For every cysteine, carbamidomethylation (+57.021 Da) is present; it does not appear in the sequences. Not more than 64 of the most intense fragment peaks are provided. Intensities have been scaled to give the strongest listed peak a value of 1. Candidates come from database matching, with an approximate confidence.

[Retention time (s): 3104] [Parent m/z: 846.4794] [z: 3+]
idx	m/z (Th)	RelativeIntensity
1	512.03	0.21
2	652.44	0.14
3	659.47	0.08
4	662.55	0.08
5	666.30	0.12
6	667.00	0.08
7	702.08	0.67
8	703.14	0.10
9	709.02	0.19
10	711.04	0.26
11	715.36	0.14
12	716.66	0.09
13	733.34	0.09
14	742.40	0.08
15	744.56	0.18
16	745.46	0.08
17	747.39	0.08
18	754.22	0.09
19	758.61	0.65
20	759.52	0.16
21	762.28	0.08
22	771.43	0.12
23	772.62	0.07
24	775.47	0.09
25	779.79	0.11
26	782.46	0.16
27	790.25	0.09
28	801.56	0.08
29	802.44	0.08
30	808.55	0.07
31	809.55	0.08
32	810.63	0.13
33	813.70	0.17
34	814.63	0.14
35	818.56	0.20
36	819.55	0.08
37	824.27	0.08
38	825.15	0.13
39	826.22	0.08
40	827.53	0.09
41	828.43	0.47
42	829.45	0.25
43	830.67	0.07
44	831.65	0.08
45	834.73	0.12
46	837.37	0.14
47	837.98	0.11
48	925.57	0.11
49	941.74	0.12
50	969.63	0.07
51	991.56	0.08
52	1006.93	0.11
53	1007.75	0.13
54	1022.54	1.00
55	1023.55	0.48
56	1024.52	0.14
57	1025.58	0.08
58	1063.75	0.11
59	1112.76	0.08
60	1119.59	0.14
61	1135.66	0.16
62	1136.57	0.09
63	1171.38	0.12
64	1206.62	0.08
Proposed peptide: VPSQIMGLVVVAHALPPPTINEVR
Confidence: fairly high
Precursor error: -1.4 ppm
Explained intensity: 44%
Measured neutral mass: 2536.416 Da
Residues the ladder does not order: V1-P2, S3-Q4, I5-M6, G7-H13, P18-R24
Ions assigned: [(1022.54, "y9"), (702.08, "b14 2+"), (758.61, "b15 2+"), (1023.55, "y9 isotope"), (828.43, "y7"), (829.45, "y7 isotope"), (1135.66, "y10"), (1171.38, "y22 2+"), (941.74, "y18 2+"), (925.57, "y8 or b9"), (1063.75, "y20 2+"), (1136.57, "y10 isotope"), (1206.62, "y11"), (808.55, "b8-H2O")]

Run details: Recorded for this sample: run type: standard; material: synthetic tryptic peptide pool. Fragmentation was carried out by CID, with Orbitrap Fusion ETD as the instrument. Fragment tolerance: 0.5 m/z. Sample: chemically synthesised peptides.